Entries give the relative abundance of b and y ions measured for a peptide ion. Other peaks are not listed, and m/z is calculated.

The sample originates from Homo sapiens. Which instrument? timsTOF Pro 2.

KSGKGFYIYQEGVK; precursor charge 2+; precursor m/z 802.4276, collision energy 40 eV
303.203;42.0 [y3+]
401.251;100.0 [b4+]
432.245;34.7 [y4+]
560.304;59.3 [y5+]
605.341;34.7 [b6+]
723.367;61.3 [y6+]
768.404;42.0 [b7+]
836.451;36.7 [y7+]
881.488;30.7 [b8+]
999.515;30.7 [y8+]
1044.551;34.0 [b9+]
1146.583;12.7 [y9+]
1172.610;56.0 [b10+]
1203.604;14.7 [y10+]
1301.652;40.0 [b11+]
1358.674;24.0 [b12+]
1475.753;30.7 [y13+]

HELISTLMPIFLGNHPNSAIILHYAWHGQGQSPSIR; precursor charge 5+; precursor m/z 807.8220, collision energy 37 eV
267.109;64.6 [b2+]
380.193;46.3 [b3+]
397.724;69.5 [b7++]
463.244;45.7 [b8++]
493.277;70.8 [b4+]
568.313;93.9 [b10++]
580.309;42.7 [b5+]
626.813;59.8 [y11++]
662.331;54.2 [y12++]
681.357;100.0 [b6+]
687.378;48.2 [y6+]
698.389;12.8 [b12++]
743.863;78.7 [y13++]
744.400;75.0 [y7+]
794.441;92.7 [b7+]
812.392;73.8 [y14++]
868.934;50.0 [y15++]
872.458;40.8 [y8+]
925.476;41.5 [y16++]
925.481;81.1 [b8+]
929.480;56.1 [y9+]
1017.537;31.1 [y18++]
1022.534;50.0 [b9+]
1066.539;39.0 [y10+]
1093.575;57.3 [b20++]
1135.618;28.7 [b10+]
1166.601;36.0 [y21++]
1252.618;30.5 [y11+]
1323.655;50.6 [y12+]
1566.835;36.0 [b14+]

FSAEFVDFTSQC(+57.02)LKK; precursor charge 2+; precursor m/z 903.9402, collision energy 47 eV
275.208;61.5 [y2+]
306.145;72.7 [b3+]
435.187;53.0 [b4+]
548.323;62.4 [y4+]
582.256;97.4 [b5+]
676.381;45.3 [y5+]
681.324;79.5 [b6+]
763.413;96.6 [y6+]
796.351;57.3 [b7+]
864.461;82.0 [y7+]
943.420;44.4 [b8+]
1011.529;100.0 [y8+]
1126.556;75.2 [y9+]
1225.625;57.3 [y10+]
1372.693;38.5 [y11+]
1501.736;20.5 [y12+]
1532.673;46.1 [b13+]

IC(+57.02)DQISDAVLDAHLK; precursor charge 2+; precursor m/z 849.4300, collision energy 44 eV
274.122;56.7 [b2+]
389.149;35.4 [b3+]
468.293;48.8 [y4+]
517.208;59.9 [b4+]
583.320;100.0 [y5+]
630.292;53.6 [b5+]
696.404;52.7 [y6+]
795.472;52.0 [y7+]
832.351;82.7 [b7+]
866.509;40.2 [y8+]
981.536;30.7 [y9+]
1002.456;29.9 [b9+]
1068.568;63.8 [y10+]
1181.652;27.6 [y11+]
1309.711;59.9 [y12+]
1424.738;39.4 [y13+]
1551.747;63.0 [b14+]
1584.769;47.2 [y14+]

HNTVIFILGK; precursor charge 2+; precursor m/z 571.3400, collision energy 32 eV
252.109;28.5 [b2+]
317.218;100.0 [y3+]
353.157;24.5 [b3+]
452.225;85.4 [b4+]
565.309;56.2 [b5+]
577.371;28.5 [y5+]
690.455;19.3 [y6+]
712.378;70.8 [b6+]
789.523;13.9 [y7+]
825.462;37.6 [b7+]
890.571;37.2 [y8+]
938.546;29.6 [b8+]
995.567;26.6 [b9+]
1004.614;19.7 [y9+]

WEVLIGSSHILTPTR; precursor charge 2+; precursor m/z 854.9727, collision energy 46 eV
316.129;57.1 [b2+]
373.219;77.9 [y3+]
415.198;43.6 [b3+]
474.267;60.7 [y4+]
528.282;15.0 [b4+]
587.351;55.7 [y5+]
641.366;74.3 [b5+]
700.435;43.6 [y6+]
785.419;37.1 [b7+]
837.494;100.0 [y7+]
872.451;22.1 [b8+]
924.526;44.3 [y8+]
1011.558;42.1 [y9+]
1068.580;57.9 [y10+]
1122.594;19.3 [b10+]
1181.664;42.8 [y11+]
1235.678;19.3 [b11+]
1294.748;34.3 [y12+]
1336.726;44.3 [b12+]
1393.816;25.0 [y13+]

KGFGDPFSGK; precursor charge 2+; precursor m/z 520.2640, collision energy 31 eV
291.166;33.5 [y3+]
438.235;100.0 [y4+]
505.241;59.3 [b5+]
535.287;83.0 [y5+]
602.293;86.8 [b6+]
707.336;54.4 [y7+]
749.362;57.7 [b7+]
836.394;33.0 [b8+]
854.404;30.8 [y8+]
893.415;31.9 [b9+]
911.426;17.6 [y9+]

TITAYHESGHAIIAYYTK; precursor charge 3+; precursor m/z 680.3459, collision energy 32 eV
411.224;48.6 [y3+]
549.254;55.2 [b10++]
574.287;41.4 [y4+]
584.773;98.9 [b11++]
641.315;67.4 [b12++]
645.324;24.3 [y5+]
676.846;50.3 [y12++]
687.346;42.5 [b6+]
733.375;93.9 [b14++]
745.375;49.2 [y13++]
758.408;26.5 [y6+]
814.907;69.0 [b15++]
826.907;59.7 [y14++]
862.426;54.2 [y15++]
871.492;82.9 [y7+]
912.949;100.0 [y16++]
942.529;33.7 [y8+]
969.491;37.0 [y17++]
1223.642;32.1 [y11+]
1352.684;26.0 [y12+]

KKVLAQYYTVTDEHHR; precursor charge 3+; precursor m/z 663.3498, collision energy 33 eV
312.178;25.4 [y2+]
356.266;32.6 [b3+]
397.681;30.0 [y6++]
416.258;30.2 [b7++]
447.215;18.2 [y7++]
449.237;17.3 [y3+]
469.350;17.3 [b4+]
497.790;24.2 [b8++]
540.387;25.9 [b5+]
548.313;30.5 [b9++]
578.279;20.8 [y4+]
579.270;17.3 [y9++]
648.372;15.6 [b11++]
660.802;26.2 [y10++]
668.445;18.2 [b6+]
693.306;100.0 [y5+]
724.831;20.5 [y11++]
760.350;19.0 [y12++]
794.354;42.9 [y6+]
816.892;23.3 [y13++]
831.509;18.4 [b7+]
838.936;28.2 [b14++]
866.426;36.3 [y14++]
893.422;61.1 [y7+]
930.474;13.0 [y15++]
994.470;17.6 [y8+]
994.572;19.6 [b8+]
1095.620;15.0 [b9+]
1157.533;9.8 [y9+]
1194.688;22.8 [b10+]
1320.597;23.3 [y10+]
1676.864;28.8 [b14+]

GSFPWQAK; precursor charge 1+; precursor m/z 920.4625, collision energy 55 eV
346.208;32.3 [y3+]
389.182;51.1 [b4+]
532.288;66.9 [y4+]
575.261;72.9 [b5+]
629.341;100.0 [y5+]
703.320;59.4 [b6+]
774.357;35.3 [b7+]
776.409;82.7 [y6+]
863.441;45.1 [y7+]

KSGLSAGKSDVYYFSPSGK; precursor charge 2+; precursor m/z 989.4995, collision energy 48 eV
388.219;100.0 [y4+]
475.251;45.3 [y5+]
931.484;50.8 [b10+]
948.446;18.8 [y8+]
1030.553;37.5 [b11+]
1047.515;53.9 [y9+]
1162.542;21.1 [y10+]
1193.616;50.0 [b12+]
1356.679;23.4 [b13+]